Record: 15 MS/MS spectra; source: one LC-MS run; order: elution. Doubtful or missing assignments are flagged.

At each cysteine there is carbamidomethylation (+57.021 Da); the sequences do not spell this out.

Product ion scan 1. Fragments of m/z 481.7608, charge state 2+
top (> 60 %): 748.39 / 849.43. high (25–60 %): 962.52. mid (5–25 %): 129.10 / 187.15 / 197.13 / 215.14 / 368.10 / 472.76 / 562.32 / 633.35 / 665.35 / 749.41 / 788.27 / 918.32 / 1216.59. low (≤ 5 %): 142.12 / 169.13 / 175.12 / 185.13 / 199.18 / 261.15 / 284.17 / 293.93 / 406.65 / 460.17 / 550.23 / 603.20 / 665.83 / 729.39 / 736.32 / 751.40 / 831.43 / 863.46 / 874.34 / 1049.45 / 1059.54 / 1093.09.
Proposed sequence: ITDASTLNK (high)
Peak assignments:
- a2+, 187.15
- b2-H2O+, 197.13
- b2+, 215.14
- y2+, 261.15
- precursor-H2O++, 472.76
- y5+, 562.32
- y6+, 633.35
- y7+, 748.39
- y8-H2O+, 831.43
- y8+, 849.43

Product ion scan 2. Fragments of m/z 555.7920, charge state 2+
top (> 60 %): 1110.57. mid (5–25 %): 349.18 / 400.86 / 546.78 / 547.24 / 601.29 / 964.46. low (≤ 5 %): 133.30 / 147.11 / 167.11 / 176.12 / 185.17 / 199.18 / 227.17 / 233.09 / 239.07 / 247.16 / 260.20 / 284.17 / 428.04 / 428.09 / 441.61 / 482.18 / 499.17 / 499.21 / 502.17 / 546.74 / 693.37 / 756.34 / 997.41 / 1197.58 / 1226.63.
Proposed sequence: no confident match

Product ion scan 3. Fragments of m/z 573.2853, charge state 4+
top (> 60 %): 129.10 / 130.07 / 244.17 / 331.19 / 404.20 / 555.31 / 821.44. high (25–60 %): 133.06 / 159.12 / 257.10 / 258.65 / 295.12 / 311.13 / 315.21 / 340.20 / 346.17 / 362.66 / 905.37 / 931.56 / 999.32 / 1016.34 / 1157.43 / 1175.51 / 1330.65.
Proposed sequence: unknown

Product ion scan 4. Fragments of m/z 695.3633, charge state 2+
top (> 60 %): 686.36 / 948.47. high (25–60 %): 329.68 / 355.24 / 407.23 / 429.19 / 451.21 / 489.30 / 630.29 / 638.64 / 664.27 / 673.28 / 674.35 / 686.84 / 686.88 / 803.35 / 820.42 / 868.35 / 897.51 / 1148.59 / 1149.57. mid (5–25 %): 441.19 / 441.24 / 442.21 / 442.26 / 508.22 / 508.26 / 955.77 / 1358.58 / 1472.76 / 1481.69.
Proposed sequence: QLLSENTDTIQK (low)
Peak assignments:
- b4+, 442.26
- y4+, 489.30
- precursor-H2O++, 686.36
- precursor-NH3++, 686.84
- y8+, 948.47
- y10+, 1148.59

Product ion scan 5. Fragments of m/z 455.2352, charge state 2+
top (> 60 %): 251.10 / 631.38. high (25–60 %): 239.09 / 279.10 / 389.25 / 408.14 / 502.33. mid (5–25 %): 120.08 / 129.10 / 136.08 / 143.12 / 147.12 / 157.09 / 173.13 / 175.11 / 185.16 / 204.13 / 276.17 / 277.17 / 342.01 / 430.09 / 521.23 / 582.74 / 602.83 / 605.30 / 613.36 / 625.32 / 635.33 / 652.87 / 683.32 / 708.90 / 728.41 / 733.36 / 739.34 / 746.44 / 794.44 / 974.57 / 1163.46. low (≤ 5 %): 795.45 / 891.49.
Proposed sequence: DYELLTR (high)
Peak assignments:
- immonium Y, 136.08
- a2+, 251.10
- y2+, 276.17
- b2+, 279.10
- y3+, 389.25
- b3+, 408.14
- y4+, 502.33
- b4+, 521.23
- y5-H2O+, 613.36
- y5+, 631.38
- y6+, 794.44

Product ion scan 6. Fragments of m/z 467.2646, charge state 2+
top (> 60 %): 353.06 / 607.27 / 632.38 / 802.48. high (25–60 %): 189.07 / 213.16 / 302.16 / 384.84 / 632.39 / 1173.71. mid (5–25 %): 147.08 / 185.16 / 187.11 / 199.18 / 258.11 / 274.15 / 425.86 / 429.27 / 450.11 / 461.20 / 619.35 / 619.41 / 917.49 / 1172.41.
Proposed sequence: MGIPFAVAK (low)
Peak assignments:
- b2+, 189.07
- a3+, 274.15
- b3+, 302.16
- y6+, 632.38
- y8+, 802.48

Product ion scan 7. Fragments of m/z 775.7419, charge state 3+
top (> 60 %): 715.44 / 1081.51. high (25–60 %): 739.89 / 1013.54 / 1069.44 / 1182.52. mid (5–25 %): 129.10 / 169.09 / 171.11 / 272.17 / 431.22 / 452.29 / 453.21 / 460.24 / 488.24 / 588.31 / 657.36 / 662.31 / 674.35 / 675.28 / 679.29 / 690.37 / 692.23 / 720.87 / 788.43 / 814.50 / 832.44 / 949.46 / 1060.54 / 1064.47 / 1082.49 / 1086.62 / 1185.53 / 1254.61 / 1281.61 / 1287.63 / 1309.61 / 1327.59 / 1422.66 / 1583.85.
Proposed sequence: ADISFQPHNDTTLAVPGTIVTK (low)
Peak assignments:
- y1-H2O+, 129.10
- a3+, 272.17
- b6+, 662.31
- y7+, 715.44
- y8+, 814.50
- y16++, 832.44
- y19++, 1013.54
- b12+, 1327.59
- b13-H2O+, 1422.66

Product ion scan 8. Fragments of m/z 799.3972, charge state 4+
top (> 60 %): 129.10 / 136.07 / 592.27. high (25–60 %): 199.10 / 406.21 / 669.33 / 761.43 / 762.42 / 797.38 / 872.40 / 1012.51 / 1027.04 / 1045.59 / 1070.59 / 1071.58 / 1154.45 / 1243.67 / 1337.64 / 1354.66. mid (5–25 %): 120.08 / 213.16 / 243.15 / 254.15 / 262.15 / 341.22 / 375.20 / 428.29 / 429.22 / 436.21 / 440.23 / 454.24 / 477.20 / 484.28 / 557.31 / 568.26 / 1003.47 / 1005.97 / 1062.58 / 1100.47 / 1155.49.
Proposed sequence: not identified

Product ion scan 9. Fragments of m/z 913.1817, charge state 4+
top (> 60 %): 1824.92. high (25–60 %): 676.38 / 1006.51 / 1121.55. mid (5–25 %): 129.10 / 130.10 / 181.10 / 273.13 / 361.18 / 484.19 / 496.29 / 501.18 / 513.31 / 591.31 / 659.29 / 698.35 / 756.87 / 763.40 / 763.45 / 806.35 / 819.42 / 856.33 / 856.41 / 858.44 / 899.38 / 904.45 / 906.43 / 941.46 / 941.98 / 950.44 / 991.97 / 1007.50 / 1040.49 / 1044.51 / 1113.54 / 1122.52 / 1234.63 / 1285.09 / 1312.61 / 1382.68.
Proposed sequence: not identified

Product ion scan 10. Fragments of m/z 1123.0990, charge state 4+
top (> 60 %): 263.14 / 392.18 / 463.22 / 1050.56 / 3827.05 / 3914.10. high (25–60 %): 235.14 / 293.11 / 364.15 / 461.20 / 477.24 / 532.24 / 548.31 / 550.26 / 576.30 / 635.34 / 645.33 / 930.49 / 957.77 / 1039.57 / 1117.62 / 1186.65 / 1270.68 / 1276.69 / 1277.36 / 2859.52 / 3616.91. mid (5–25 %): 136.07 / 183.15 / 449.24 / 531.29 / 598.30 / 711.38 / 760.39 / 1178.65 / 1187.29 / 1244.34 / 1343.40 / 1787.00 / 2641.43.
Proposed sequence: none found

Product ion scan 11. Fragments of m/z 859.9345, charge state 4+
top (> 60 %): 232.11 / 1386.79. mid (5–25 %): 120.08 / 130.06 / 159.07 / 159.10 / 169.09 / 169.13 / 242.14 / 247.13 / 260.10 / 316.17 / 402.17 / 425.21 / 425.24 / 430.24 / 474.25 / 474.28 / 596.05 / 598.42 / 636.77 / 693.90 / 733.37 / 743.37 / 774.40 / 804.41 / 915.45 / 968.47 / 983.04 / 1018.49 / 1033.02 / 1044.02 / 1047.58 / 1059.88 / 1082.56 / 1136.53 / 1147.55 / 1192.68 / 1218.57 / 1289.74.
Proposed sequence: CVTMDLHDPQFQGFFNIPVDNLYSKPLLK (low)
Peak assignments:
- immonium F, 120.08
- a2+, 232.11
- b2+, 260.10
- y5+, 598.42
- y12++, 693.90
- y17++, 983.04
- y27+++, 1059.88
- y11+, 1289.74
- y12+, 1386.79

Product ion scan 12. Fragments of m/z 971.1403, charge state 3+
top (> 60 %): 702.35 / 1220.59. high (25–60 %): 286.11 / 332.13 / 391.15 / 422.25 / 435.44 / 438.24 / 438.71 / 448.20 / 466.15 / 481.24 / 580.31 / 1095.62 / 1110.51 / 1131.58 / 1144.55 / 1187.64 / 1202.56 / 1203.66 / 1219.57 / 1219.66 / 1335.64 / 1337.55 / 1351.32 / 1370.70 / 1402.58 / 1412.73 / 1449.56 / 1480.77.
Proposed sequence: unknown

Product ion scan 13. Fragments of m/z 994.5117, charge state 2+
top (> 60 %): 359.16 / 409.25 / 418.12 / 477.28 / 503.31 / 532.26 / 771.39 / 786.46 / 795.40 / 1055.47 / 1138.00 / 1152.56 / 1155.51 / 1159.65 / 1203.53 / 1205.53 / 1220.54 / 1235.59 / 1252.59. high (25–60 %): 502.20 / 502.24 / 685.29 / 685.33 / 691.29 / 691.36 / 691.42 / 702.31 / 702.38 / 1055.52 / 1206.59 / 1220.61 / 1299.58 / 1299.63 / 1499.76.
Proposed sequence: no peptide assigned

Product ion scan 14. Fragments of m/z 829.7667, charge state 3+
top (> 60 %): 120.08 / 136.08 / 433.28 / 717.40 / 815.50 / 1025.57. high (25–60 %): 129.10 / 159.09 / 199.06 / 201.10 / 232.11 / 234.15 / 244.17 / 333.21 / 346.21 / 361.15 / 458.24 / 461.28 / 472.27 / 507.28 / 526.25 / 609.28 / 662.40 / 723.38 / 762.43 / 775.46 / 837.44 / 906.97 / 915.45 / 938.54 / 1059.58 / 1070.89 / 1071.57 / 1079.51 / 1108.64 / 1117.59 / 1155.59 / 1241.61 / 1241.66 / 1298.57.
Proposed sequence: LAYLLQLSNTESESYISELVSK (high)
Peak assignments:
- y1-H2O+, 129.10
- immonium Y, 136.08
- y3+, 333.21
- a4+, 433.28
- b4+, 461.28
- y7+, 775.46
- b7+, 815.50
- y9+, 1025.57
- y11+, 1241.61

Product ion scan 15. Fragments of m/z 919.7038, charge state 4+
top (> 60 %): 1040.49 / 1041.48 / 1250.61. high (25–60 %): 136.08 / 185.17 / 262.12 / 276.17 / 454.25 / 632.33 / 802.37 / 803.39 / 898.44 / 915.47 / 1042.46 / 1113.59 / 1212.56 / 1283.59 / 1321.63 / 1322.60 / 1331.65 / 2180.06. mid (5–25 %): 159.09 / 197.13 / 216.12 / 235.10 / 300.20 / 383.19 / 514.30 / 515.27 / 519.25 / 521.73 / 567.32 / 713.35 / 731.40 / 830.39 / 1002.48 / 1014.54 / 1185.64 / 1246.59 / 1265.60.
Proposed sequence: unassigned

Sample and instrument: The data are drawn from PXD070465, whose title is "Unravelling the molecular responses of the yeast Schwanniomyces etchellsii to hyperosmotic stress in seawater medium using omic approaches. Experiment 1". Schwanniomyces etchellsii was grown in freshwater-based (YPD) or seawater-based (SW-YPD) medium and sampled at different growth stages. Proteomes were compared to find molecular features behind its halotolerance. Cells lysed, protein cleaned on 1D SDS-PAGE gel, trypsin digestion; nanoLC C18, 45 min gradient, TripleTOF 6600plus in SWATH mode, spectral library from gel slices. Recorded for this sample: organism: Schwanniomyces etchellsii; strain: CECT 11406; material: yeast cells. The digestion used trypsin. The peptides were measured on TripleTOF 6600+.